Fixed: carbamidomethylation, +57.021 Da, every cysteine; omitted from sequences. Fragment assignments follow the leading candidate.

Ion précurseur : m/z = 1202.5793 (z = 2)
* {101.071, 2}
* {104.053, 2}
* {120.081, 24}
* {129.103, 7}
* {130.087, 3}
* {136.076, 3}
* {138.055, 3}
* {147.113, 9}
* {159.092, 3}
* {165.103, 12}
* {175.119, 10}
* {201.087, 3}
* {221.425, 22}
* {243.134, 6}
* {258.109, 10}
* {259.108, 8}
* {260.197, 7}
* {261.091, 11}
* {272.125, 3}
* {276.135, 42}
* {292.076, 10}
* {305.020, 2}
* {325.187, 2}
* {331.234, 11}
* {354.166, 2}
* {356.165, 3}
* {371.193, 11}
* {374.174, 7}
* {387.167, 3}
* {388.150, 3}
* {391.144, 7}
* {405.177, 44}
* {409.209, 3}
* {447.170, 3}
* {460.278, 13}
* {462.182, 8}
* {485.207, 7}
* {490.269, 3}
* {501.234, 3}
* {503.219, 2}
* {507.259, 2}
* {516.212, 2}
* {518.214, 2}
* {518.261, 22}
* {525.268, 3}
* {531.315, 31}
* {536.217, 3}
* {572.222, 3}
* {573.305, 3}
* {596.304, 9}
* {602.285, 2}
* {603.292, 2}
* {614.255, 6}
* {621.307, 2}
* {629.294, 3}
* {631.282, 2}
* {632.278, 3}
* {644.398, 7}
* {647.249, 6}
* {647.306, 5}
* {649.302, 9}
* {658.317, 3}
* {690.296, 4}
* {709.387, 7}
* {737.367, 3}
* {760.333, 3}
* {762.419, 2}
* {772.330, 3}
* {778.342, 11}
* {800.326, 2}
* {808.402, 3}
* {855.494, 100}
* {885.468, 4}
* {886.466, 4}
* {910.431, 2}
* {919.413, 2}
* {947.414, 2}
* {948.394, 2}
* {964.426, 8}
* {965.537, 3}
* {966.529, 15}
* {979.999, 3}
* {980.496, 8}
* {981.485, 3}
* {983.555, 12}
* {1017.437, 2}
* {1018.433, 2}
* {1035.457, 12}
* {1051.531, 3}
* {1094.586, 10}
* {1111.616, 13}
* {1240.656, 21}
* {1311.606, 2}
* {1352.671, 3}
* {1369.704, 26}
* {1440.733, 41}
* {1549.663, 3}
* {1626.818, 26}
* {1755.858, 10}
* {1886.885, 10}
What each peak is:
| m/z | ion |
|---|---|
| 101.071 | immonium Q |
| 104.053 | immonium M |
| 120.081 | immonium F |
| 129.103 | y1-H2O+ |
| 130.087 | y1-NH3+ |
| 147.113 | y1+ |
| 159.092 | immonium W |
| 201.087 | internal AE |
| 243.134 | internal EL |
| 258.109 | internal QE |
| 259.108 | b2-NH3+ |
| 260.197 | y2+ |
| 261.091 | internal ME |
| 272.125 | internal AEA |
| 276.135 | b2+ |
| 325.187 | internal PNI |
| 331.234 | y3+ |
| 356.165 | internal ELM-H2O |
| 371.193 | internal QEL |
| 374.174 | internal ELM |
| 387.167 | b3-H2O+ |
| 388.150 | b3-NH3+ |
| 405.177 | b3+ |
| 447.170 | internal MEW |
| 460.278 | y4+ |
| 490.269 | a4+ |
| 501.234 | b4-NH3+ |
| 503.219 | internal ELME |
| 516.212 | internal EWAE |
| 518.261 | b4+ |
| 525.268 | internal PNIAE |
| 531.315 | y5+ |
| 596.304 | internal PNIAEA |
| 621.307 | a5+ |
| 632.278 | b5-NH3+ |
| 644.398 | y6+ |
| 649.302 | b5+ |
| 760.333 | b6-H2O+ |
| 778.342 | b6+ |
| 855.494 | y8+ |
| 964.426 | b7+ |
| 965.537 | y9-H2O+ |
| 966.529 | y9-NH3+ |
| 983.555 | y9+ |
| 1018.433 | b8-NH3+ |
| 1035.457 | b8+ |
| 1094.586 | y10-NH3+ |
| 1111.616 | y10+ |
| 1240.656 | y11+ |
| 1352.671 | y12-NH3+ |
| 1369.704 | y12+ |
| 1440.733 | y13+ |
| 1549.663 | b12+ |
| 1626.818 | y14+ |
| 1755.858 | y15+ |
| 1886.885 | y16+ |
Top candidate: FQELMEWAEEQQPNIAEALK (confidence 0.99)
Modifications: none | Explained intensity: 77% | Taxon: Homo sapiens | Measured neutral mass: 2403.144 Da | Stretches of unproven order: F1-Q2, P13-N14

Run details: Organism(s): Homo sapiens. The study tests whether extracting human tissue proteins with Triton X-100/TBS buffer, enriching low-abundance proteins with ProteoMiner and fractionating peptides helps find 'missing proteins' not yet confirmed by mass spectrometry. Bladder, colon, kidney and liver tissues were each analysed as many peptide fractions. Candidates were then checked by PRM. The proteins were cleaved with trypsin. Fragmentation method: HCD.